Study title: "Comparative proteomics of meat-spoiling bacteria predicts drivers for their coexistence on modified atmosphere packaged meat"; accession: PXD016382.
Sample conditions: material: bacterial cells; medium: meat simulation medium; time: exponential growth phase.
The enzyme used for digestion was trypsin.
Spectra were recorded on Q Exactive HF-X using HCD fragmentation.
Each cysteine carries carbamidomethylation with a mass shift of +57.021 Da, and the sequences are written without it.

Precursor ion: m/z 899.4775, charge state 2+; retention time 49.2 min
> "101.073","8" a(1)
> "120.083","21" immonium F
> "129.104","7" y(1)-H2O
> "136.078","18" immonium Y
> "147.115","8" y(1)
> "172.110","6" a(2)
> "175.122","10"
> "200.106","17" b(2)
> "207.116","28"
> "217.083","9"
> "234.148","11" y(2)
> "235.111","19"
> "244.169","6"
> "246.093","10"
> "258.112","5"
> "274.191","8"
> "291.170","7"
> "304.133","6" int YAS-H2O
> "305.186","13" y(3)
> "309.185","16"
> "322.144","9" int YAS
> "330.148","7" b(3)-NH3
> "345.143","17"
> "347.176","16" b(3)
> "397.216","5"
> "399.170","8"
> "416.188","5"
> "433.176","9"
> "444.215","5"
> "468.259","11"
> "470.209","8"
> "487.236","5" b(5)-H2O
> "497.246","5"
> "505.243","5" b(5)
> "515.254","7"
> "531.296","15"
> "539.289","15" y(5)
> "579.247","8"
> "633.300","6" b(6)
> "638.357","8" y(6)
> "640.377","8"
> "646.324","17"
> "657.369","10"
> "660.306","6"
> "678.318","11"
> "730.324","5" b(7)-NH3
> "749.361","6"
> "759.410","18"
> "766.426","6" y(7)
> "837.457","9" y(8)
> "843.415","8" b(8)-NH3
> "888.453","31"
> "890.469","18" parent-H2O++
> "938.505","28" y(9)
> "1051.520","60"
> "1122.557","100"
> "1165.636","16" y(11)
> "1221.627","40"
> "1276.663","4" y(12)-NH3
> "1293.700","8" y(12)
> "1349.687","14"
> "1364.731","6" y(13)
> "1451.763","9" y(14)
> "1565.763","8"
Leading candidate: QAFSAQNITAQVAYASK
Posterior probability: 90%
Close rivals: none
Theoretical neutral mass: 1796.9057 Da; Mass error: +19.3 ppm; Explained intensity: 36%; Bond coverage: 13 of 16; Taxon: Carnobacterium maltaromaticum; Measured neutral mass: 1796.940 Da; Residues the ladder does not order: Q1-A2, N7-I8, A13-Y14